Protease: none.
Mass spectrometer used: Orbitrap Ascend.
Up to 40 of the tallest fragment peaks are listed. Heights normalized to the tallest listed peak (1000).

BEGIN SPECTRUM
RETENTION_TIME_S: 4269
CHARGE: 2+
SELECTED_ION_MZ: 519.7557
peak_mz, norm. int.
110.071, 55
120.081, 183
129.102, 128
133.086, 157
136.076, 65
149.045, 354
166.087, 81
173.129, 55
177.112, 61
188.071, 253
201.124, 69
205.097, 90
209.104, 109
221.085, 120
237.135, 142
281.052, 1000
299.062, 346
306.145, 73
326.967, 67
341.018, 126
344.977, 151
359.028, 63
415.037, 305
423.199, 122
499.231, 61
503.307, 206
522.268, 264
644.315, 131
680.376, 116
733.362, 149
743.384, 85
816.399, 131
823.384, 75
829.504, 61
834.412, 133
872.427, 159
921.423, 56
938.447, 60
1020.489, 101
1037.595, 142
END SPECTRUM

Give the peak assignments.
* 205.10 = y1+
* 306.15 = y2+
* 237.14 = b2+
* 522.27 = b5+
* 733.36 = b7+
* 834.41 = b8+
* 499.23 = y4-H2O+
* 921.42 = y8-H2O+
* 816.40 = b8-H2O+
* 110.07 = immonium H

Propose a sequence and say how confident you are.
VHGLDPNTW
How sure: secure